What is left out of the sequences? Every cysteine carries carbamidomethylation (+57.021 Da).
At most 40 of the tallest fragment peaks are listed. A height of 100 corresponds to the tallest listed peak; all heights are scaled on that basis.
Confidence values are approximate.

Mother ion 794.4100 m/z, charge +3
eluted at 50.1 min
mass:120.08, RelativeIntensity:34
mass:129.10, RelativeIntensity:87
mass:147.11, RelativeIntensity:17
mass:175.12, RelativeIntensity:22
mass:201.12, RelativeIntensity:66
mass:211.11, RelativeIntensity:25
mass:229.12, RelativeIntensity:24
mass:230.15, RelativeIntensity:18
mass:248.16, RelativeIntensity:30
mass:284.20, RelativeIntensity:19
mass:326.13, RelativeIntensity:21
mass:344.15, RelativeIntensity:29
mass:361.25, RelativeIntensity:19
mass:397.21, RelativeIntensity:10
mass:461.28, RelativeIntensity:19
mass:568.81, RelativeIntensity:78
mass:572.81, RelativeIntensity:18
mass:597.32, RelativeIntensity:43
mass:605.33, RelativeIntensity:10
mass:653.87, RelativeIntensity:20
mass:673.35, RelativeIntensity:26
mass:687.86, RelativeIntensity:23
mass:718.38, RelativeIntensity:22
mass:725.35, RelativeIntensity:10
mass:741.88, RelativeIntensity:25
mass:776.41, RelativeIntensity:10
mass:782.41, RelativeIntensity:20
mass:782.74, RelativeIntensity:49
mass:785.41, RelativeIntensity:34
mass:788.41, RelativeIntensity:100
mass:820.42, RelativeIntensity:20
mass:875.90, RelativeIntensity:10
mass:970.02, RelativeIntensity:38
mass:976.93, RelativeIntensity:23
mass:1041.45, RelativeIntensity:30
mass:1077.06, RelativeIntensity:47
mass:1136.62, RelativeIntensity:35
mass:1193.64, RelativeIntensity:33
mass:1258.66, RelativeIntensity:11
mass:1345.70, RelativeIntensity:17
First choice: EVDVSKQLHSGGPENDVTKITK
Match confidence: probable
Could also be: n/a
Modifications: none
Elemental formula: C101H169N29O37
Monoisotopic mass: 2380.2234 Da
Share of listed intensity explained: 54%
Cleavages seen: 10 of 21
Peaks accounted for: 147.11 y1, 248.16 y2, 361.25 y3, 572.81 y10²⁺, 1258.66 y12, 1345.70 y13, 673.35 y13²⁺, 741.88 y14²⁺, 970.02 y18²⁺, 1077.06 y20²⁺, 718.38 y20³⁺, 229.12 b2, 344.15 b3, 129.10 y1-H2O, 230.15 y2-H2O, 211.11 b2-H2O, 326.13 b3-H2O, 201.12 a2, 788.41 prec-H2O³⁺

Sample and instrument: The specimen is from Homo sapiens. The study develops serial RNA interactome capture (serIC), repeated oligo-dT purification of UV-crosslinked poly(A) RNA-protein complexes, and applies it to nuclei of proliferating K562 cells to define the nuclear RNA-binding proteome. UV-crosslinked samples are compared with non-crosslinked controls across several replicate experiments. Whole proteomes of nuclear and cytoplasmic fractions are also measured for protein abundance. The sample: strain: K562; material: cytoplasmic fraction; extract: total protein; method: nanoLC-MS/MS Q Exactive Plus, data-dependent. The digestion used trypsin. Acquired with HCD fragmentation.